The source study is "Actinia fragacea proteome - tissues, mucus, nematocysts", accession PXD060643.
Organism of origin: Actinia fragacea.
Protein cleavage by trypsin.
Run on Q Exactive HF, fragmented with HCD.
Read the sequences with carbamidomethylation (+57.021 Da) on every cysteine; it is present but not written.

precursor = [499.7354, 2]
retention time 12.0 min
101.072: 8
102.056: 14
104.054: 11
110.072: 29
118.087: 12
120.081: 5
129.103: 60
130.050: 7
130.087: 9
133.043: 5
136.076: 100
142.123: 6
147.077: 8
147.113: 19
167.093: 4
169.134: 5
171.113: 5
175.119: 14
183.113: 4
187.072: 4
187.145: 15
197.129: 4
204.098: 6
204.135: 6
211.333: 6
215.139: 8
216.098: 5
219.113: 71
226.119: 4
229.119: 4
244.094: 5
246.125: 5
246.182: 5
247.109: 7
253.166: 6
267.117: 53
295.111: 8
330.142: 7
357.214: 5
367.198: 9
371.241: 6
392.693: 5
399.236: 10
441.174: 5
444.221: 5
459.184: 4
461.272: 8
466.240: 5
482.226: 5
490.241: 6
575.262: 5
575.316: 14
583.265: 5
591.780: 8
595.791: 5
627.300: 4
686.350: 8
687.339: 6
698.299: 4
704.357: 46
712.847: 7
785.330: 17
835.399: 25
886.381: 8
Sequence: YMENSQVK
Conf.: 99%
Mods: none
Chemical formula: C42H67N11O15S
Calculated mass: 997.4539 Da
Precursor mass error: +2.4 ppm
Matched intensity: 53%
Cleavages seen: 6 of 7
Labelled peaks: 136.08 is Imm-Y, 129.10 is y1-H2O+, 267.12 is a2+, 704.36 is y6+, 835.40 is y7+, 147.11 is y1+, 102.06 is Imm-E, 575.32 is y5+, 104.05 is Imm-M, 130.09 is y1-NH3+, 295.11 is b2+, 461.27 is y4+, 101.07 is Imm-Q, 686.35 is y6-H2O+, 330.14 is internal NSQ, 687.34 is y6-NH3+, 246.18 is y2+, 216.10 is internal SQ, 244.09 is internal EN, 357.21 is y3-NH3+, 459.18 is internal ENSQ